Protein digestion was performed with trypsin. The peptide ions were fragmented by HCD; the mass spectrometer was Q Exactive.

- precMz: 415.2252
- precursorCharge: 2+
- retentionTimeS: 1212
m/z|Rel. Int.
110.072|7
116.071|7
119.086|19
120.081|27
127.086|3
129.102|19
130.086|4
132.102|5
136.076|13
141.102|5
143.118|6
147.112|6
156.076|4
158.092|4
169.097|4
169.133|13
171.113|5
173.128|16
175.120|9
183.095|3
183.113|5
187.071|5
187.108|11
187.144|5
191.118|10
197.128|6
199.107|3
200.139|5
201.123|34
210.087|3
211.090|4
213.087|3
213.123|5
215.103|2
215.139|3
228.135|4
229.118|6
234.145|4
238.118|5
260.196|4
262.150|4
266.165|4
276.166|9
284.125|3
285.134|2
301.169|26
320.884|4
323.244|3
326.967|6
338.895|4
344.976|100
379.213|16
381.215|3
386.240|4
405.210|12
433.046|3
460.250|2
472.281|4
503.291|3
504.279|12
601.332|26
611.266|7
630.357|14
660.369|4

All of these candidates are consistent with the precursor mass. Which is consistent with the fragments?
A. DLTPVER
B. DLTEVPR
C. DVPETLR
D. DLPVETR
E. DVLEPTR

D: DLPVETR.

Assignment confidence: fairly high
Peak assignments: 175.120 -> y_1 | 276.166 -> y_2 | 405.210 -> y_3 | 504.279 -> y_4 | 601.332 -> y_5 | 301.169 -> y_5^2 | 229.118 -> b_2 | 158.092 -> y_1-NH3 | 201.123 -> a_2